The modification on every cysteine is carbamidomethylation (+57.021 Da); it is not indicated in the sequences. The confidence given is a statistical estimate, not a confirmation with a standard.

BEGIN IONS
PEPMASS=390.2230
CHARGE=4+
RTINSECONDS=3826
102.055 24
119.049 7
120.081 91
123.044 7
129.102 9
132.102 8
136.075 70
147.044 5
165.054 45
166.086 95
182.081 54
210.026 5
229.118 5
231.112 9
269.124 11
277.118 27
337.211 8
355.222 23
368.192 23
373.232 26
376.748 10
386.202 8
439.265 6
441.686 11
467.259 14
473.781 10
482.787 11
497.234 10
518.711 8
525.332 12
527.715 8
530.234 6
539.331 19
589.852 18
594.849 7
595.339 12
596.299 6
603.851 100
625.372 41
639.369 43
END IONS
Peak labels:
m/z 182.081: y1
m/z 482.787: b8^2+
m/z 539.331: b9^2+
m/z 603.851: b10^2+
m/z 639.369: b11^2+
m/z 473.781: b8-H2O^2+
m/z 594.849: b10-H2O^2+
m/z 595.339: b10-NH3^2+
m/z 102.055: immonium E
m/z 136.075: immonium Y
Suggested sequence: KRREPLPSLEAVY
Match confidence: 0.99
Modifications: none | Chemical formula: C70H116N20O20 | Intensity explained: 38% | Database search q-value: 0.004 | Protein match: Syntaxin-binding protein 1 (STXBP1, P61764) | Position in protein: 63-75 | Specificity: one end was not made by the enzyme | Residues whose order the peaks leave open: K1-S8

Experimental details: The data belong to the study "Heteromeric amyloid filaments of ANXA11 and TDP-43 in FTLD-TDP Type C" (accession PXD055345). Source species: Homo sapiens. Conditions of this sample: material: prefrontal cortex, sarkosyl-insoluble filament extract; clinical group: FTLD-TDP type C; extract: sarkosyl-insoluble, chymotrypsin digest; fraction: 1. Enzyme: chymotrypsin. Mass spectrometer Q Exactive Plus, fragmentation HCD.